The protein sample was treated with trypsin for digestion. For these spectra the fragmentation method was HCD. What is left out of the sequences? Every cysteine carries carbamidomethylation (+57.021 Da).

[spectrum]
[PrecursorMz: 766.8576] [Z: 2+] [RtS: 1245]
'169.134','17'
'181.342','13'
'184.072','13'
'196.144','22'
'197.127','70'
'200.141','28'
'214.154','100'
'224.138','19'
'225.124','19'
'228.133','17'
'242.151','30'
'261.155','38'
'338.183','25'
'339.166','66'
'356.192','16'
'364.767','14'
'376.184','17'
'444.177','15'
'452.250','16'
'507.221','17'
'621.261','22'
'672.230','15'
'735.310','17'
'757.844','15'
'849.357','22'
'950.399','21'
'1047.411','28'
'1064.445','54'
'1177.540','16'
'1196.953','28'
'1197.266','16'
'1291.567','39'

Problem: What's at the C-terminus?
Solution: K, lysine.

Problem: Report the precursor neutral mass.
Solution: The m/z less the proton mass (1.00728), all multiplied by 2, is 1531.701 Da.

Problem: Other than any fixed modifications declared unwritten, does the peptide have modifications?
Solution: No, nothing to report.

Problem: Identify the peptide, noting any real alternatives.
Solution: QININTNNNMDNK - near certain, 99%

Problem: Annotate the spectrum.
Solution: 214.154 is a2 | 339.166 is b3-NH3 | 1064.445 is y9 | 1291.567 is y11 | 261.155 is y2 | 242.151 is b2 | 1047.411 is y9-NH3 | 200.141 is int(IN-CO) | 338.183 is b3-H2O | 621.261 is y5 | 849.357 is y7 | 950.399 is y8 | 225.124 is b2-NH3 | 224.138 is b2-H2O | 228.133 is int(IN) | 376.184 is y3 | 507.221 is y4 | 735.310 is y6 | 452.250 is b4-NH3 | 1177.540 is y10 | 356.192 is b3 | 757.844 is precursor-H2O++

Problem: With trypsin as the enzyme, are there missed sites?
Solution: No, none.